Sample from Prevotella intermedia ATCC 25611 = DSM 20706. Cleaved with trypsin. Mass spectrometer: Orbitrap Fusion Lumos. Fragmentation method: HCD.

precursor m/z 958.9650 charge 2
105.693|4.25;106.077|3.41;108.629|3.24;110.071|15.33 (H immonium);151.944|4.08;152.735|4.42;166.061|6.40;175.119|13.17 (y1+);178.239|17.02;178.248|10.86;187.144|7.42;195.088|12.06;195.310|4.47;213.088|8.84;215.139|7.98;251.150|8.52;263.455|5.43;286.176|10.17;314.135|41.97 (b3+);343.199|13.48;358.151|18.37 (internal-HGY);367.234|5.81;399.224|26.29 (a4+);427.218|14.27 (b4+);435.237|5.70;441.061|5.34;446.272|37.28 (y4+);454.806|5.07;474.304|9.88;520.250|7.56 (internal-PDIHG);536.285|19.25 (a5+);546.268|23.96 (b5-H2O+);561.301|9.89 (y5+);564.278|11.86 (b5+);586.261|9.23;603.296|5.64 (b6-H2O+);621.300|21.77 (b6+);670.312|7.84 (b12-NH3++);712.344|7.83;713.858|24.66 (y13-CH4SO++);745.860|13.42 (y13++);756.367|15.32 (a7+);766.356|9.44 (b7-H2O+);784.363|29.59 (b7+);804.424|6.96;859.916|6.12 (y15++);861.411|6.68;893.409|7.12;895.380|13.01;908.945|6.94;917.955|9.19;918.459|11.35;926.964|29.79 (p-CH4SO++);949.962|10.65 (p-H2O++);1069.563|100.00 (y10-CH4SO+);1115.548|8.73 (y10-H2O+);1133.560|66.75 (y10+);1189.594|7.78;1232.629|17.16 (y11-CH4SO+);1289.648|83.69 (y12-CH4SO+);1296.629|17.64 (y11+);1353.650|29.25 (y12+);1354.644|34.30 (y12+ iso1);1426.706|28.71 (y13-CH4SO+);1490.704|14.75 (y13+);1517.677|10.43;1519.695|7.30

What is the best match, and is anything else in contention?
TPDIHGYPLNM[+15.9949]TDLASR
Posterior probability: 99%

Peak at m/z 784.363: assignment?
For m/z 784.363, the assignment is b7+: the first 7 residues (TPDIHGY), charge 1+.

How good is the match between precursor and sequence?
Calculation gives m/z 958.9622, hence an error of +2.9 ppm.

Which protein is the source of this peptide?
2-oxoglutarate oxidoreductase (CTI18_08800, A0A246ETB7), residues 159 to 175 (shared; other genes: 5).